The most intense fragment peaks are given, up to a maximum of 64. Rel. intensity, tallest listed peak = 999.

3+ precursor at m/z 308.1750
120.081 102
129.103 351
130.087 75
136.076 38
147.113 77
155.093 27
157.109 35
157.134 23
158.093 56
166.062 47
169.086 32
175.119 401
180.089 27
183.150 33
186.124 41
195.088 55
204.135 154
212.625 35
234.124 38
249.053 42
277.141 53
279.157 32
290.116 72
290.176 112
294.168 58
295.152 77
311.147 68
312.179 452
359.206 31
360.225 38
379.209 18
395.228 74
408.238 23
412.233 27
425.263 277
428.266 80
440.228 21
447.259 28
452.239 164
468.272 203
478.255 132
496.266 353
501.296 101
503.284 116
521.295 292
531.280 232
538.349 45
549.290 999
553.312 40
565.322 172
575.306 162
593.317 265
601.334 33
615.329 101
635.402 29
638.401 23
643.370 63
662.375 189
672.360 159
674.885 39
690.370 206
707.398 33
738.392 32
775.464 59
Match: ALHGPSGVGK
Confidence: 0.90
PTMs: none; Mass error: -0.0 ppm; Bonds covered: 7 of 9; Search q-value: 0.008; From protein: Torsin-4A (TOR4A, Q9NXH8); Species: Homo sapiens; Observed mass: 921.503 Da
Peak identities:
ion	m/z
y1-H2O	129.103
y1-NH3	130.087
y1	147.113
a2	157.134
y2-H2O	186.124
y2	204.135
y4	360.225
b4	379.209
y5	447.259
y7	601.334
y8	738.392
Probable second peptide in the scan: HTRTPPIIHR/4 at m/z 307.68, with y1 175.119, y2 312.179, y3 425.263, b4 496.266, y4 538.349, b5 593.317, y5 635.402, b6 690.370

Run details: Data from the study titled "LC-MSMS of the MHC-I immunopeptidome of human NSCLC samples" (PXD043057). Sample from Homo sapiens. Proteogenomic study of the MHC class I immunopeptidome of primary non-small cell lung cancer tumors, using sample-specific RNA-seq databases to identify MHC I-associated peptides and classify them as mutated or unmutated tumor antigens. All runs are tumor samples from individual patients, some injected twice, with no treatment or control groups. The sample: material: lung tumor tissue; clinical group: non-small cell lung carcinoma; extract: MHC class I immunoprecipitation (W6/32), eluted peptides. Protease digestion: not performed. Spectrometer: orbitrap.